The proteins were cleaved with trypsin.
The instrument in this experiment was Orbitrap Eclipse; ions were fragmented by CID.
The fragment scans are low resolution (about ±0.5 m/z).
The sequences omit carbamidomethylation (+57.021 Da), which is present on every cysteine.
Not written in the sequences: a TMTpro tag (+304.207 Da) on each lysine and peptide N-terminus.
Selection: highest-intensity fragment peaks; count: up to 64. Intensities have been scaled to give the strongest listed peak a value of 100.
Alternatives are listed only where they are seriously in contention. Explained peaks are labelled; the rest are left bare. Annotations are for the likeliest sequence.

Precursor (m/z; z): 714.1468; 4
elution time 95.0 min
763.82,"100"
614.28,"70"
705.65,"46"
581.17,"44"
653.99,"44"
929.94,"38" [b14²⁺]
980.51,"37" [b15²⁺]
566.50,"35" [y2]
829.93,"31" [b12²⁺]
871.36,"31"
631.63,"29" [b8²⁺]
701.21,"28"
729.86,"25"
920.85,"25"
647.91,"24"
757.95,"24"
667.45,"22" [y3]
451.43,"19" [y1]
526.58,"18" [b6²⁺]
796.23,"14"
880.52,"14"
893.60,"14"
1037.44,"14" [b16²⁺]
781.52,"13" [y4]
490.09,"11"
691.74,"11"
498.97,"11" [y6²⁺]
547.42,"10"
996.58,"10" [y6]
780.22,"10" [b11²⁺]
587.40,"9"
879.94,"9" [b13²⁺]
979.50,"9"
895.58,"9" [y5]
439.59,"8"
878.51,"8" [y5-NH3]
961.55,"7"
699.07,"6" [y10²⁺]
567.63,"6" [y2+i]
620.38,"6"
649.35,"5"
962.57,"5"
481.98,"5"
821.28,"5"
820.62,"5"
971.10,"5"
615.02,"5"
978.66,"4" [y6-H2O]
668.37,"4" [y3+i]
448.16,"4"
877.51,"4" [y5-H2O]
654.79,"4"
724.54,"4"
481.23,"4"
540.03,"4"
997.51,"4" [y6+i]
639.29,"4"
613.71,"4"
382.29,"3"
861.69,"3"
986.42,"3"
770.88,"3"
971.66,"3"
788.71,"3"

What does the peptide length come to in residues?
Peptide length = 20 residues.

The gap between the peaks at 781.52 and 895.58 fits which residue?
Gap 114.06: asparagine (N), residue mass 114.04.

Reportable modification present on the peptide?
No, there is none to report.

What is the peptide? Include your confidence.
IYFHGEPIPVTVTVTNNTDK
Certainty: 0.99